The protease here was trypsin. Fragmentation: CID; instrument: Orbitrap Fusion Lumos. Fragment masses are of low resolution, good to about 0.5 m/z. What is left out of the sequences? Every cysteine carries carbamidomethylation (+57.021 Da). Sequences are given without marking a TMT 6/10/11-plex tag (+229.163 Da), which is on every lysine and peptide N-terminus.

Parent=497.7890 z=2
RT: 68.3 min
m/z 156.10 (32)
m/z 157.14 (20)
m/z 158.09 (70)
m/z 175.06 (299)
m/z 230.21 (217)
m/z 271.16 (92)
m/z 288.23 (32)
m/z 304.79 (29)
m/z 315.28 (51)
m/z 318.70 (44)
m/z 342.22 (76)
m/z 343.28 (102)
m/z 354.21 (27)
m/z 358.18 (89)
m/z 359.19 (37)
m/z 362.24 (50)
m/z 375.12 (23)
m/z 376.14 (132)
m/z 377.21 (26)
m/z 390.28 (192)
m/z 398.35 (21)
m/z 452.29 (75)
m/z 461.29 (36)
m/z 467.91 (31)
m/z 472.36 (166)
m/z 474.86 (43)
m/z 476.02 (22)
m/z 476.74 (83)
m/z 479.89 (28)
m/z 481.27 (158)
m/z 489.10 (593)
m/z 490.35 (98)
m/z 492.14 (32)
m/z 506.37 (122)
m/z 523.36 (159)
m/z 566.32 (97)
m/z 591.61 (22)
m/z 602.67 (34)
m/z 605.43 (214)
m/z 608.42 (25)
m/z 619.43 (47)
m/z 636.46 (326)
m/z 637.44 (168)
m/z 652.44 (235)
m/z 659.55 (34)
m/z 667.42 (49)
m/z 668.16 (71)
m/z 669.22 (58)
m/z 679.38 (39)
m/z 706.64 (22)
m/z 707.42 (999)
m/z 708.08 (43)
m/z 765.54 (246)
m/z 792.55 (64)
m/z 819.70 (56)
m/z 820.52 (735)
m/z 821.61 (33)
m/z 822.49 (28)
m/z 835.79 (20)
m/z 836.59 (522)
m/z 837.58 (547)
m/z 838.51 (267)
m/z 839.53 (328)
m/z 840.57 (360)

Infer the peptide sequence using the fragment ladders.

The precursor has m/z 497.7890 and charge 2+, which gives a neutral mass of 993.563 Da.

y ions: C-terminus first, starting mass water plus a proton (19.018):
y1 175.06: +156.04 = R
y2 288.23: +113.17 = L/I
y4 506.37: +218.14 = possibly A + F, or A + M(+15.99), or M + S
y5 637.44: +131.07 = M
From the final y ion to the full peptide (MH+): 357.13 = possibly Q, or A + G, after taking off the terminal +229.16

From the N-terminus, the b series, with one proton (1.007) as its origin:
b(n) 358.18: +357.17 = possibly Q, or A + G, after taking off the terminal +229.16
b(n) 636.46: +278.28 = possibly D + Y, or F + M, or M + M(+15.99)
b(n) 707.42: +70.96 = A
b(n) 820.52: +113.10 = L/I
From: last b ion; to: whole peptide (MH+ - H2O); difference: 156.04 = R

Joining the ladders at b 636.46 and y 506.37: 147.25 = F

What the steps support is {357.17}MFALR; they leave the rest open. L is written for L/I.

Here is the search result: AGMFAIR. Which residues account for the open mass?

357.17 Da is [TMT6plex]-AG, whose residues add up to 357.222.
Total: 993.563 Da calculated, 993.563 Da from the precursor.

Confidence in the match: 98%
Peak annotations:
  175.06 y_1+
  271.16 y_2-NH3+
  288.23 y_2+
  342.22 y_3-NH3+
  358.18 b_2+
  461.29 a_3+
  489.10 prec-H2O++
  506.37 y_4+
  608.42 a_4+
  636.46 b_4+
  637.44 y_5+
  679.38 a_5+
  707.42 b_5+
  792.55 a_6+
  820.52 b_6+
  821.61 b_6+ isotope